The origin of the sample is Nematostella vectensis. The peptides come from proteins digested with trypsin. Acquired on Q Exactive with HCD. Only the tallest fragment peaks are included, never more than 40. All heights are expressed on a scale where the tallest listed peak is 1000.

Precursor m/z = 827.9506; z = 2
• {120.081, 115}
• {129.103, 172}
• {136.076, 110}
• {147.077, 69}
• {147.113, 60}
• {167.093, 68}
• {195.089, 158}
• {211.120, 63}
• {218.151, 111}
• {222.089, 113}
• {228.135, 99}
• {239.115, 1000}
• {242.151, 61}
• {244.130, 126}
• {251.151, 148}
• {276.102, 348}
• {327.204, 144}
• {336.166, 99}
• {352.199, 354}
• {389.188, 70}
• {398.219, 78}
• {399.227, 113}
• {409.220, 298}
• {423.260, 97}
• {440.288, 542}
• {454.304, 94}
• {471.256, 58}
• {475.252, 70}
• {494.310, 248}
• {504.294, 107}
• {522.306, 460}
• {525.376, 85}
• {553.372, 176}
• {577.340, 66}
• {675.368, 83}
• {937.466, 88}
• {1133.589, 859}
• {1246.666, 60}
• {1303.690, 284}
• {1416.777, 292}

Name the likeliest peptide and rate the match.
THLGLPVFDTVQEAK
Certainty: firm, 99%

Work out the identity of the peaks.
239.115 b2
1133.589 y10
522.306 b5
352.199 b3
409.220 b4
1416.777 y13
1303.690 y12
494.310 a5
129.103 y1-18
251.151 int. HL
120.081 Imm-F
218.151 y2
504.294 b5-18
228.135 int. VQ
937.466 y8
675.368 y6
475.252 y4
211.120 a2
147.113 y1
1246.666 y11

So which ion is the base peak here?
m/z 239.115: b2, the first 2 residues (TH), charge 1+.

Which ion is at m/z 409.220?
The peak at m/z 409.220 comes from b4, that is, the first 4 residues (THLG), charge 1+.